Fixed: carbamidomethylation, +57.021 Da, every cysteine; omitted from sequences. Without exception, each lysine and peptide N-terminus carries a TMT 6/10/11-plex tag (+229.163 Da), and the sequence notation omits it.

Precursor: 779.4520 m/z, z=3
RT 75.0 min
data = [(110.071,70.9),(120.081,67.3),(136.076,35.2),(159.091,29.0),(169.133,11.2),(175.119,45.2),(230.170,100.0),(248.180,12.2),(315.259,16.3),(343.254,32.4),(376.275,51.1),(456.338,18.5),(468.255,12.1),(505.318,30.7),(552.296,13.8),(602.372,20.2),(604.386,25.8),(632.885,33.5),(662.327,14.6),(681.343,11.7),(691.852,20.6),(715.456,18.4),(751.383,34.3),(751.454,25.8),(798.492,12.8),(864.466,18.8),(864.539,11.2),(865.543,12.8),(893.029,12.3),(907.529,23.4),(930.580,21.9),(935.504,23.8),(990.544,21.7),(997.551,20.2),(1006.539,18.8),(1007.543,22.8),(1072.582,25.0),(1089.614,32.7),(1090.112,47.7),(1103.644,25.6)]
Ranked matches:
1. LTGTIQNDILKEFMVR | probable, 90%
Chemical formula: C99[13C]8H180N24[15N]2O29S; Calculated mass: 2335.3339 Da; From protein: Methylmalonyl-CoA mutase, mitochondrial (Mmut, P16332); Location: 211-226; Organism: Mus musculus; Observed mass: 2335.334 Da
Peak assignments:
m/z 120.081: imm(F)
m/z 175.119: y1
m/z 230.170: intact tag
m/z 315.259: a1
m/z 343.254: b1
m/z 552.296: y4
m/z 602.372: b4
m/z 632.885: y8^2+
m/z 681.343: y5
m/z 715.456: b5
m/z 893.029: b12^2+
m/z 997.551: y15^2+
m/z 1072.582: b8

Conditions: The biological source of the sample is Mus musculus. Sample details: strain: C57BL/6N; sex: male and female mixed in TMT set. Protease: trypsin. The instrument was Orbitrap Exploris 240, and the fragmentation method was HCD.